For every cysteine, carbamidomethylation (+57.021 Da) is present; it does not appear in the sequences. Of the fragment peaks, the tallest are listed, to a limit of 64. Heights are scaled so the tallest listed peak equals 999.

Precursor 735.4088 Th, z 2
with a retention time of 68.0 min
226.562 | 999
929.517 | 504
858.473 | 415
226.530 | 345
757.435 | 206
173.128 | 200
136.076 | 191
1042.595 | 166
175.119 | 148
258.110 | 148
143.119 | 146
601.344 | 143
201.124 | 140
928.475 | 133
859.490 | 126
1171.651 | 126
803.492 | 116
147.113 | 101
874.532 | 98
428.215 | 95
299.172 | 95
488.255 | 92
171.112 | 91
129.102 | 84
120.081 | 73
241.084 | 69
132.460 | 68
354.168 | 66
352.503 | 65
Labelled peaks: y(1) (175.119), y(4) (488.255), y(5) (601.344), y(7) (757.435), y(8) (858.473), y(9) (929.517), y(10) (1042.595), y(11) (1171.651), b(2) (171.112), b(3) (299.172), b(4) (428.215), a(2) (143.119), internal QE (258.110)
Call: GLQELATGVLANQR [99%]
Modifications: none
Chemical formula: C62H108N20O21
Bond coverage: 9 of 13
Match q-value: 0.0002
Protein: glutamine--fructose-6-phosphate transaminase (isomerizing) (FOMPIDRAFT_1025697, S8F1D6)
Residues: 542-555

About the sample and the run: The sample under study is from Fomitopsis pinicola. Digest: trypsin. What were the spectra measured on? Orbitrap Exploris 480.